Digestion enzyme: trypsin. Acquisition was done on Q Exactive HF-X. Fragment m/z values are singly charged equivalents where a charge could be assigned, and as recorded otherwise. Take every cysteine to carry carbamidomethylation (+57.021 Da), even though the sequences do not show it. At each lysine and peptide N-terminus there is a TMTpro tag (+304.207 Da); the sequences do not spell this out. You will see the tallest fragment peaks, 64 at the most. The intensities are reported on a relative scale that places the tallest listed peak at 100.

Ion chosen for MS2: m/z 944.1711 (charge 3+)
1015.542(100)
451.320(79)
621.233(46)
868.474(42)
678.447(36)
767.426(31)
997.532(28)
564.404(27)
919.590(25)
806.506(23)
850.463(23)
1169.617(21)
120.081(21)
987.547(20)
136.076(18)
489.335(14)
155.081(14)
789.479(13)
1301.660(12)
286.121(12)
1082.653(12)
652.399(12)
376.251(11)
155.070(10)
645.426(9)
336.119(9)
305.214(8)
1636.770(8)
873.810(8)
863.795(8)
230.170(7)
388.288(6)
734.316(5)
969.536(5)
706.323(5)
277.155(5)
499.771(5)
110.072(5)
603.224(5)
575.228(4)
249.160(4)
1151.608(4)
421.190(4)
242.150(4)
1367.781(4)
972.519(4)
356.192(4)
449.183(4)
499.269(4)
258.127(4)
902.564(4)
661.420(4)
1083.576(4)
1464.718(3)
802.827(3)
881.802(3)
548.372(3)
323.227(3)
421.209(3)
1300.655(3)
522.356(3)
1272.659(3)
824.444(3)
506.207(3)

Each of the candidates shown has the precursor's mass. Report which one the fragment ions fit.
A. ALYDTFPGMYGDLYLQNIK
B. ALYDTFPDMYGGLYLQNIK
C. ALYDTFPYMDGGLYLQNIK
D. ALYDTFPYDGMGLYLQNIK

Answer: A

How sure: very high
Ion assignments: {"imm F": 120.08, "imm Y": 136.08, "internal PG": 155.08, "internal LQ": 242.15, "internal LY-CO": 249.16, "internal LY": 277.16, "internal PGM": 286.12, "whole tag": 305.21, "internal YGD": 336.12, "internal LQN": 356.19, "b1": 376.25, "internal PGMY": 449.18, "y1": 451.32, "b2": 489.34, "internal PGMYG": 506.21, "y2": 564.40, "internal PGMYGD": 621.23, "b3": 652.40, "y3-NH3": 661.42, "y3": 678.45, "b4": 767.43, "y4-NH3": 789.48, "y4": 806.51, "b5-H2O": 850.46, "b5": 868.47, "y5-NH3": 902.56, "y5": 919.59, "a6": 987.55, "b6-H2O": 997.53, "b6": 1015.54, "y6": 1082.65, "b8-H2O": 1151.61, "b8": 1169.62, "a9": 1272.66, "b9": 1300.66, "y9": 1367.78}